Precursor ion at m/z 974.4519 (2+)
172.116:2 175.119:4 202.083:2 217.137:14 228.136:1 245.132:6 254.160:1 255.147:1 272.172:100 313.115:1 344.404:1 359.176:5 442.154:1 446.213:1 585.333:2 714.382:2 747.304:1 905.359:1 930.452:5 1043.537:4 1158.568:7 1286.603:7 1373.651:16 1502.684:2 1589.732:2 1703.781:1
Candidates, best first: not identified

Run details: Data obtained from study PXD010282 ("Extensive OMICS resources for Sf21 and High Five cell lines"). Organisms in this study: Spodoptera frugiperda and Trichoplusia ni. The sample: strain: High Five; material: cells; extract: tryptic peptides, high pH reversed-phase prefractionated; method: MaxQuant Andromeda peak list, HCD FTMS. The enzyme used for digestion was trypsin. The peak lists were processed by MaxQuant, which moves fragments of known charge to their 1+ m/z.